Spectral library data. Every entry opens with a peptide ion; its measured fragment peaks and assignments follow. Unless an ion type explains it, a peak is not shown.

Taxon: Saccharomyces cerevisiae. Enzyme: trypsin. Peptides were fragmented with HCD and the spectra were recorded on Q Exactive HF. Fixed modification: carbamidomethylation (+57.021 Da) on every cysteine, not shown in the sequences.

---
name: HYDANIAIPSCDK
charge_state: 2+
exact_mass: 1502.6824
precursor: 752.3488
mz_values: [898.445, 785.354, 757.359, 719.337, 714.321, 686.327, 606.254, 601.238, 588.240, 584.214, 509.204, 491.186, 487.194, 464.178, 460.148, 422.169, 416.154, 414.199, 398.145, 363.097, 345.122, 327.111, 301.130, 299.172, 279.097, 276.065, 273.134, 262.139, 228.135, 200.139, 185.092, 147.112, 136.075, 133.043, 130.086, 129.102, 110.072]
intensity_values: [5, 21, 5, 7, 14, 8, 82, 18, 10, 4, 19, 5, 8, 5, 20, 23, 8, 6, 17, 4, 7, 10, 34, 6, 7, 4, 45, 10, 7, 5, 7, 18, 21, 9, 12, 24, 100]
assignment: ["b(8)", "b(7)", "a(7)", "y(6)", "b(6)", "a(6)", "y(5)", "b(5)", "y(5)-H2O", "b(5)-NH3", "y(4)", "y(4)-H2O", "b(4)", "internal YDAN", "internal PSCD", "y(3)", "b(3)", "internal DANI", "b(3)-H2O", "internal SCD", "internal PSC", "internal PSC-H2O", "b(2)", "internal ANI", "internal YD", "internal CD", "a(2)", "y(2)", "internal NI", "internal NI-CO", "internal PS", "y(1)", "imm(Y)", "imm(C(cam))", "y(1)-NH3", "y(1)-H2O", "imm(H)"]
ID confidence: high, 99%

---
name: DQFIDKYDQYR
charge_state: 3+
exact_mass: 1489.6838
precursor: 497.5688
mz_values: [987.452, 872.425, 744.331, 581.267, 550.773, 494.231, 466.244, 436.716, 428.204, 338.182, 244.093, 227.066, 226.081, 216.099, 175.119, 136.076, 120.081]
intensity_values: [55, 28, 76, 41, 12, 22, 42, 17, 9, 9, 48, 23, 12, 8, 26, 38, 100]
assignment: ["y(7)", "y(6)", "y(5)", "y(4)", "y(8)++", "y(7)++", "y(3)", "y(6)++", "y(6)-NH3++", "y(2)", "b(2)", "b(2)-NH3", "b(2)-H2O", "a(2)", "y(1)", "imm(Y)", "imm(F)"]
ID confidence: high, 99%

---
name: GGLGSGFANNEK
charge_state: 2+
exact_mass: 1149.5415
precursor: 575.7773
mz_values: [923.420, 866.394, 779.366, 722.353, 558.252, 504.241, 487.213, 390.198, 258.144, 228.133, 200.138, 147.112, 130.086, 129.102, 120.081, 87.056, 86.097, 84.081, 84.045]
intensity_values: [5, 4, 4, 3, 3, 6, 4, 7, 4, 7, 3, 11, 6, 22, 11, 4, 100, 21, 3]
assignment: ["y(9)", "y(8)", "y(7)", "y(6)", "y(5)-NH3", "y(4)", "y(4)-NH3", "y(3)", "y(2)-H2O", "b(3)", "a(3)", "y(1)", "y(1)-NH3", "y(1)-H2O", "imm(F)", "a(2)", "imm(L/I)", "imm(K-NH3)", "imm(E-H2O)"]
ID confidence: high, 99%